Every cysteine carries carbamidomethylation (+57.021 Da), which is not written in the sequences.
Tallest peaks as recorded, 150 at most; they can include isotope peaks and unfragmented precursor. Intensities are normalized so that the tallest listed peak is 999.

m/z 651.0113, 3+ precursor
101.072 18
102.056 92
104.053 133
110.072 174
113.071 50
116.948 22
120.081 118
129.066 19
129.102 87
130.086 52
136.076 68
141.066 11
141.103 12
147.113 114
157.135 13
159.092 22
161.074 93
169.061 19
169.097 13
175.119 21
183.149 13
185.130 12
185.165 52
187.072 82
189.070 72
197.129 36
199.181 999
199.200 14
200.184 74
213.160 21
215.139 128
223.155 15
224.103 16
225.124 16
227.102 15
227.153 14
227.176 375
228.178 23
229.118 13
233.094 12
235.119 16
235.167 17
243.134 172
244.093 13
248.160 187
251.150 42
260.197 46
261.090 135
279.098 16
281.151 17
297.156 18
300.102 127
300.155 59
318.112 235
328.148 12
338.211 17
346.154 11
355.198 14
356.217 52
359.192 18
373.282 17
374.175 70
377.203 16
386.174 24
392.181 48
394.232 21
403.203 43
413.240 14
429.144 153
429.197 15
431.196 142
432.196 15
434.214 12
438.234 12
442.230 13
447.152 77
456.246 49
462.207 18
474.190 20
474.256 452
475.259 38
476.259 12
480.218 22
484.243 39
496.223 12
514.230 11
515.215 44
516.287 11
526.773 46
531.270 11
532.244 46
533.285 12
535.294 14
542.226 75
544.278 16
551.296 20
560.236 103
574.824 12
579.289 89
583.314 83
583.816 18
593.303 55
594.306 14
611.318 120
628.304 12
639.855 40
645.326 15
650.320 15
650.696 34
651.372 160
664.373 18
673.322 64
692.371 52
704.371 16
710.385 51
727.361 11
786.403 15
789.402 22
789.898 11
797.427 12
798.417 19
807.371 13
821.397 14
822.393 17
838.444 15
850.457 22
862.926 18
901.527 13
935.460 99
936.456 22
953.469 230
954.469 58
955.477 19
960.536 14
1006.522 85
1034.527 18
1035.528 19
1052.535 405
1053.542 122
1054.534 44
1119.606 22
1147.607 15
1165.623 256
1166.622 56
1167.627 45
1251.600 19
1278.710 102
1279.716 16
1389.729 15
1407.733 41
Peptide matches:
1. LLEGMELIVS(+27.99)QVHPETK - highly likely, 90%
Modifications: formylation on S10; Theoretical neutral mass: 1950.0132 Da; Matched intensity: 77%; Cleavages seen: 15 of 16; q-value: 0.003; Protein: Prolactin (PRL, P01236); Protein positions: 154-170; Organism: Homo sapiens; Precursor neutral mass: 1950.012 Da; Residues whose order the peaks leave open: none
Fragment ions:
* 199.181 = a2
* 474.256 = y4
* 1052.535 = y9
* 227.176 = b2
* 1165.623 = y10
* 318.112 = int(EGM)
* 953.469 = y8
* 248.160 = y2
* 110.072 = imm(H)
* 243.134 = int(LE)
* 431.196 = int(LEGM)
* 261.090 = int(ME)
* 104.053 = imm(M)
* 215.139 = int(LE-CO)
* 300.102 = int(EGM-H2O)
* 1053.542 = y9 13C
* 611.318 = y5
* 147.113 = y1
* 1278.710 = y11
* 935.460 = y8-H2O
* 161.074 = int(GM-CO)
* 102.056 = imm(E)
* 129.102 = y1-H2O
* 583.314 = y10++
* 187.072 = int(EG)
* 447.152 = int(EGME)
* 200.184 = a2 13C
* 189.070 = int(GM)
* 374.175 = int(MEL)
* 673.322 = b6
* 300.155 = int(LEG)
* 954.469 = y8 13C
* 1166.622 = y10 13C
* 593.303 = y5-H2O
* 356.217 = b3
* 692.371 = y6-H2O
* 185.165 = int(IV-CO)
* 130.086 = y1-NH3
* 710.385 = y6
* 456.246 = y4-H2O
* 526.773 = y9++
* 1167.627 = y10 13C2
* 1407.733 = y12
* 639.855 = y11++
* 475.259 = y4 13C
* 228.178 = b2 13C
* 936.456 = y8-H2O 13C
* 789.402 = y14-H2O++
* 480.218 = int(S(+27.99)QVH)
* 213.160 = int(IV)
* 169.061 = int(EG-H2O)
* 955.477 = y8 13C2
* 1035.528 = y9-H2O 13C
* 798.417 = y14++
* 101.072 = imm(Q)
* 583.816 = y10++ 13C
* 297.156 = y5-H2O++
* 862.926 = y15++
* 359.192 = y3-H2O
* 1034.527 = y9-H2O
* 338.211 = b3-H2O
* 704.371 = y12++
* 544.278 = b5
* 1279.716 = y11 13C
* 225.124 = int(LE-H2O)
* 377.203 = y3
* 235.119 = int(HP)
* 432.196 = int(LEGM) 13C
* 1389.729 = y12-H2O
* 1147.607 = y10-H2O
* 645.326 = a6
* 786.403 = b7
* 838.444 = y7
* 227.102 = int(PE)
* 594.306 = y5-H2O 13C
* 413.240 = b4
* 229.118 = y4-NH3++
* 442.230 = int(VS(+27.99)QV)
* 244.093 = int(S(+27.99)Q)
* 233.094 = int(ME-CO)
* 328.148 = int(PET)
* 476.259 = y4 13C2
* 789.898 = y14-H2O++ 13C
* 516.287 = a5

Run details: Sample from Homo sapiens. Conditions of this sample: material: tumor tissue; clinical group: adamantinomatous craniopharyngioma. Digest: trypsin. MS/MS on Q Exactive Plus, fragmentation by HCD.